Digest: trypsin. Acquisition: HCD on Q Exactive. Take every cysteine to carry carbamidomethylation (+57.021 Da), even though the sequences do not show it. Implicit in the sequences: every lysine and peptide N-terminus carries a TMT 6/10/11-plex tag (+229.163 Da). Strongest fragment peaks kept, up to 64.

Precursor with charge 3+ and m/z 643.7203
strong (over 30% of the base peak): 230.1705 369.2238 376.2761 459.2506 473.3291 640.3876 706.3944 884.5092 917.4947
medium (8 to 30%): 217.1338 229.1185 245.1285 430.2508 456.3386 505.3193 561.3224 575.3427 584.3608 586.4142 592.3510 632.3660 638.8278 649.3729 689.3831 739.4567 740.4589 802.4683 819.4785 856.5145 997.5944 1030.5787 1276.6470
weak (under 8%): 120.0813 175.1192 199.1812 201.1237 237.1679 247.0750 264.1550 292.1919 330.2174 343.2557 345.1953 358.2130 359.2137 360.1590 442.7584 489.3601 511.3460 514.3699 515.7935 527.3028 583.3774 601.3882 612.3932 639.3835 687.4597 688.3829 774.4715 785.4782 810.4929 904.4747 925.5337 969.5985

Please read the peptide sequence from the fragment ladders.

Precursor neutral mass is 1928.139 Da (m/z 643.7203, charge state 3+).

y series | from C-terminus | start H2O + H+ (19.018):
y1 376.2761: +357.2583 = K(+229.16)
y2 505.3193: +129.0432 = E
y3 592.3510: +87.0317 = S
y4 649.3729: +57.0219 = G
y5 706.3944: +57.0215 = G
y6 819.4785: +113.0841 = L/I
The last y ion falls 1109.67 short of MH+, which corresponds to an unread stretch

Here is the b series, read from the N-terminus and starting from a proton (1.007):
b1 359.2137: +358.2064 = E with the terminal +229.16
b2 430.2508: +71.0371 = A
b3 527.3028: +97.0520 = P
b4 640.3876: +113.0848 = L/I
b6 884.5092: +244.1216 = a gap that could be F + P, or L/I + M
b7 997.5944: +113.0852 = L/I

Given the precursor mass, the b ion at 997.5944 and the y ion at 819.4785 break bonds that are 113.08 apart: L/I

From these steps alone: EAPL[gap 244.1216]LLLGGSEK. Leu and Ile weigh the same, so both are written L.

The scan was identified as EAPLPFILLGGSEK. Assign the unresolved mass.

- PF: calculated 244.121, observed 244.1216
Peptide mass: 1928.139 Da (calculated).

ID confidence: very strong, 99%
Marked peaks:
120.0813	imm(F)
217.1338	PF-CO internal
230.1705	intact tag
245.1285	PF internal
358.2130	LPF internal
359.2137	b1
376.2761	y1
430.2508	b2
505.3193	y2
527.3028	b3
592.3510	y3
612.3932	a4
640.3876	b4
649.3729	y4
688.3829	y5-H2O
706.3944	y5
819.4785	y6
856.5145	a6
884.5092	b6
969.5985	a7
997.5944	b7